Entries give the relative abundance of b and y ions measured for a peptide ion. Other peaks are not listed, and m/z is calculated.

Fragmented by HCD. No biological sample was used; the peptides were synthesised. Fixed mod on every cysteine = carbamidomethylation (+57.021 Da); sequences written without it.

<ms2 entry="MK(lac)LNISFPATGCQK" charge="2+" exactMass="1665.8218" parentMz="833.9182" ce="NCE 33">
<mass>147.113 275.171 332.164 445.248 492.223 559.291 672.375 1392.665</mass>
<relInt>19 47 1000 336 134 165 89 235</relInt>
<assignment>"y1" "y2" "b2" "b3" "y4" "b4" "b5" "b12"</assignment>
</ms2>

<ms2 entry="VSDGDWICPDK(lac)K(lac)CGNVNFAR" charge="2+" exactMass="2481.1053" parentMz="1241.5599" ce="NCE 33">
<mass>175.119 187.108 246.156 393.224 474.183 507.267 606.336 660.262 720.379 773.346 777.400</mass>
<relInt>909 242 358 337 461 681 318 539 275 446 1000</relInt>
<assignment>"y1" "b2" "y2" "y3" "b5" "y4" "y5" "b6" "y6" "b7" "y7"</assignment>
</ms2>

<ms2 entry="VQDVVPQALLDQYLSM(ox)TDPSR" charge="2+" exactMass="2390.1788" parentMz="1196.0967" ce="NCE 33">
<mass>175.119 228.134 343.161 359.204 442.230 474.231 809.346 922.430 1085.493 1178.642 1213.552 1328.579 1441.663 1554.747 1625.784 1850.895</mass>
<relInt>335 407 1000 980 405 52 49 77 44 52 99 66 99 81 77 138</relInt>
<assignment>"y1" "b2" "b3" "y3" "b4" "y4" "y7" "y8" "y9" "b11" "y10" "y11" "y12" "y13" "y14" "y16"</assignment>
</ms2>

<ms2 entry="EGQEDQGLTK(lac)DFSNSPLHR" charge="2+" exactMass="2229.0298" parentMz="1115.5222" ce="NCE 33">
<mass>175.119 312.178 315.130 522.315 609.347</mass>
<relInt>938 273 204 1000 429</relInt>
<assignment>"y1" "y2" "b3" "y4" "y5"</assignment>
</ms2>

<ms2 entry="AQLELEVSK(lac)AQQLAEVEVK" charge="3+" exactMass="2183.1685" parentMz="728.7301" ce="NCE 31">
<mass>147.113 200.103 246.181 313.187 375.224 442.230 458.261 474.292 522.290 535.790 555.314 603.335 635.338 674.372 684.356 787.456 791.428 815.438 870.457 915.515 1019.539 1043.573 1114.610 1269.668 1314.726 1401.758</mass>
<relInt>863 1000 278 245 226 480 77 349 30 78 153 204 122 256 152 703 127 83 54 308 248 132 164 19 82 134</relInt>
<assignment>"y1" "b2" "y2" "b3" "y3" "b4" "y8^2" "y4" "y9^2" "b9^2" "b5" "y5" "b11^2" "y6" "b6" "y7" "b14^2" "y14^2" "b8" "y8" "b18^2" "y9" "y10" "b11" "y11" "y12"</assignment>
</ms2>

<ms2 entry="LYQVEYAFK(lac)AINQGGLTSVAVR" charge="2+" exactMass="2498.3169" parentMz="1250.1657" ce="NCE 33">
<mass>175.119 274.187 277.155 345.224 405.213 444.293 504.282 531.325 632.373 633.324 745.457 802.478 859.500 867.425 987.558 1101.601 1113.576 1214.685 1285.722 1485.838 1632.907 1703.944 1867.007</mass>
<relInt>643 146 343 419 747 196 189 305 177 101 82 198 590 98 359 925 92 575 1000 511 447 270 127</relInt>
<assignment>"y1" "y2" "b2" "y3" "b3" "y4" "b4" "y5" "y6" "b5" "y7" "y8" "y9" "b7" "y10" "y11" "b20^2" "y12" "y13" "y14" "y15" "y16" "y17"</assignment>
</ms2>

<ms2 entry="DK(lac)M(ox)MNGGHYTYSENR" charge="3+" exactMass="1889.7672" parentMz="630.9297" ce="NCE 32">
<mass>175.119 253.122 289.162 316.150 385.177 463.186 480.189 505.237 535.239 563.749 592.260 649.281 668.300 714.802 769.348 788.319 932.411 1126.491 1297.556</mass>
<relInt>1000 94 345 341 136 9 107 77 173 26 142 65 286 208 441 348 337 23 36</relInt>
<assignment>"y1" "y4^2" "y2" "b2" "y6^2" "b3" "b8^2" "y4" "y8^2" "y9^2" "y10^2" "y11^2" "y5" "y12^2" "y6" "y13^2" "y7" "y9" "y11"</assignment>
</ms2>

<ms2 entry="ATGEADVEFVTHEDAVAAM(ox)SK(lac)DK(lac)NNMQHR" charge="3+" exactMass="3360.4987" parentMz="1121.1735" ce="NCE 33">
<mass>175.119 359.156 799.363 999.479 1114.506</mass>
<relInt>1000 574 594 760 578</relInt>
<assignment>"y1" "b4" "y6" "y7" "y8"</assignment>
</ms2>

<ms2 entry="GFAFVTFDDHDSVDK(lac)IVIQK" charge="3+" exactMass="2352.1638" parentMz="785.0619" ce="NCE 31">
<mass>147.113 205.097 275.171 276.134 388.255 423.203 487.324 600.408 677.372 734.886 800.524 865.933 915.551 916.457 965.991 1014.619 1039.526 1101.651 1216.678 1583.791</mass>
<relInt>224 1000 142 629 252 68 186 43 73 74 8 208 22 116 16 14 129 49 41 20</relInt>
<assignment>"y1" "b2" "y2" "b3" "y3" "b4" "y4" "y5" "y11^2" "y12^2" "y6" "y14^2" "y7" "y15^2" "y16^2" "y8" "y17^2" "y9" "y10" "y13"</assignment>
</ms2>

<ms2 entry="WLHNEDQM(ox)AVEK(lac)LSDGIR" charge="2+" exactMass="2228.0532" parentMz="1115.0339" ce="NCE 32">
<mass>175.119 288.203 345.224 437.230 460.251 547.283 551.273 660.367 680.315 795.342 860.484 923.401 965.452 971.436 989.526 1021.994 1027.978 1070.436 1088.595 1141.473 1159.632 1240.542 1306.667 1369.584 1434.726 1549.753 1569.700 1678.795 1682.784 1769.816 1792.838 1929.897 1941.865</mass>
<relInt>454 65 1000 984 116 401 111 211 182 207 180 130 932 26 602 172 129 59 173 62 244 148 7 60 65 107 50 56 12 30 131 11 24</relInt>
<assignment>"y1" "y2" "y3" "b3" "y4" "y5" "b4" "y6" "b5" "b6" "y7" "b7" "y16^2" "b16^2" "y8" "y17^2" "b17^2" "b8" "y9" "b9" "y10" "b10" "y11" "b11" "y12" "y13" "b12" "y14" "b13" "b14" "y15" "y16" "b16"</assignment>
</ms2>

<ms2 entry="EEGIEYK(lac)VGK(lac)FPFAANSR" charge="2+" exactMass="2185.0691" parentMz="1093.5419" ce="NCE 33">
<mass>175.119 259.092 262.151 316.114 376.194 429.198 447.231 518.268 558.241 665.337 721.304 762.389 909.458 921.420 1020.488 1077.510 1109.574 1166.595 1265.664 1465.780 1628.843 1739.853 1757.886</mass>
<relInt>54 39 41 94 60 41 102 68 29 30 20 558 385 28 18 8 131 1000 535 237 161 14 101</relInt>
<assignment>"y1" "b2" "y2" "b3" "y3" "b4" "y4" "y5" "b5" "y6" "b6" "y7" "y8" "b7" "b8" "b9" "y9" "y10" "y11" "y12" "y13" "b14" "y14"</assignment>
</ms2>